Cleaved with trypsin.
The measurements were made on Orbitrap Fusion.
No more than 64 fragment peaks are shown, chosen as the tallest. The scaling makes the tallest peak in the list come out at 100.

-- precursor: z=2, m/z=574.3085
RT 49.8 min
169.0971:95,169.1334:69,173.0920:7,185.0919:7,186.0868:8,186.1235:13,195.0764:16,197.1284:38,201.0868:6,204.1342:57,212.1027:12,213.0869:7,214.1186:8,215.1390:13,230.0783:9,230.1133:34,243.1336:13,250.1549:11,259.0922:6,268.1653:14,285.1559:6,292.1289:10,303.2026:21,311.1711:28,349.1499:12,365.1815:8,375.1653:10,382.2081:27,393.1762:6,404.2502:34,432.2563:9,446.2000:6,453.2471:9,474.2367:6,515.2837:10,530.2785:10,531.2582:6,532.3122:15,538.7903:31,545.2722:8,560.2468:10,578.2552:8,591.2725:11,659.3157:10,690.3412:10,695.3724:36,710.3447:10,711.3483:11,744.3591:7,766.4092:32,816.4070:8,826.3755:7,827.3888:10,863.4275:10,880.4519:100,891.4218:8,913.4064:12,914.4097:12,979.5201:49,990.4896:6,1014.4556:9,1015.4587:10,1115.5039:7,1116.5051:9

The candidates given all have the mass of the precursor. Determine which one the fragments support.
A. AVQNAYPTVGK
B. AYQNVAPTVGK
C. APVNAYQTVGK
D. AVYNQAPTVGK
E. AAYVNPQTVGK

Choice C (APVNAYQTVGK). The matched b and y ions number 5 for A, 5 for B, 13 for C, 5 for D and 6 for E.

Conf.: 0.99
Identified fragments: [(169.0971, "b2+"), (169.1334, "int. PV-CO"), (186.0868, "int. NA"), (186.1235, "y2-H2O+"), (197.1284, "int. PV"), (204.1342, "y2+"), (212.1027, "int. QT-H2O"), (214.1186, "int. VN"), (230.1133, "int. QT"), (250.1549, "b3-H2O+"), (268.1653, "b3+"), (285.1559, "int. VNA"), (292.1289, "int. YQ"), (303.2026, "y3+"), (311.1711, "int. PVN"), (349.1499, "int. NAY"), (365.1815, "b4-NH3+"), (375.1653, "int. YQT-H2O"), (382.2081, "b4+"), (393.1762, "int. YQT"), (404.2502, "y4+"), (453.2471, "b5+"), (515.2837, "y5-NH3+"), (530.2785, "y10-NH3++"), (532.3122, "y5+"), (538.7903, "y10++"), (545.2722, "int. PVNAY"), (695.3724, "y6+"), (766.4092, "y7+"), (863.4275, "y8-NH3+"), (880.4519, "y8+"), (979.5201, "y9+")]